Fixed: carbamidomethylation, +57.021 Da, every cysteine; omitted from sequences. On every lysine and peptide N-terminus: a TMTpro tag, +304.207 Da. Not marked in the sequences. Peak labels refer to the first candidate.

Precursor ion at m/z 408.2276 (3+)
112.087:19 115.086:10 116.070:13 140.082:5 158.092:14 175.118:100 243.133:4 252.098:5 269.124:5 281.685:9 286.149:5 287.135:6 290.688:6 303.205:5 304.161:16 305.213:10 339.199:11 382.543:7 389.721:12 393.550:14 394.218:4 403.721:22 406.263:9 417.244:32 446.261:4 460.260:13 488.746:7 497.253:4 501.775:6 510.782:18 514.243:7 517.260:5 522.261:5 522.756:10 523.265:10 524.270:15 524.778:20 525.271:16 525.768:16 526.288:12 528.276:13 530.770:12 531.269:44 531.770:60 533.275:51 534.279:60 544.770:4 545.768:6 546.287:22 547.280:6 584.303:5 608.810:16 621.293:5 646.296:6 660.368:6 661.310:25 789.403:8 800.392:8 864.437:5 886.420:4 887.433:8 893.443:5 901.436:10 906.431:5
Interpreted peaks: 175.12 = y1, 304.16 = y2, 417.24 = y3, 546.29 = y4, 661.31 = y5, 406.26 = b1, 281.69 = b2^2, 339.20 = b3^2, 403.72 = b4^2, 460.26 = b5^2, 524.78 = b6^2, 158.09 = y1-NH3, 286.15 = y2-H2O, 287.14 = y2-NH3, 528.28 = y4-H2O, 800.39 = y6-NH3, 660.37 = b3-NH3, 789.40 = b4-NH3, 112.09 = imm R-NH3, 305.21 = tag ion
First choice: TRDELER
ID confidence: secure
Alternatives: none found
Modifications: only the fixed ones
Formula: C44[13C]7H88N14[15N]2O18
Error: -2.3 ppm
Share of listed intensity explained: 40%
Cleavages seen: 6 of 6
Stretches of unproven order: none

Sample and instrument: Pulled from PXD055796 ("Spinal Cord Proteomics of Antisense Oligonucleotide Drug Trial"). The biological material was derived from Homo sapiens. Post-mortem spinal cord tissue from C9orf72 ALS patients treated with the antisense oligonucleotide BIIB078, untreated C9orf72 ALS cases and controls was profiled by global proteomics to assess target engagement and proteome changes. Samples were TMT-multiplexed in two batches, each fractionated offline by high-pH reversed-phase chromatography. Recorded for this sample: run type: fraction series; material: spinal cord tissue; extract: high-pH reversed-phase peptide fraction; fraction: 23. Digestion protease: trypsin. Instrument: Orbitrap Astral (fragmentation by HCD).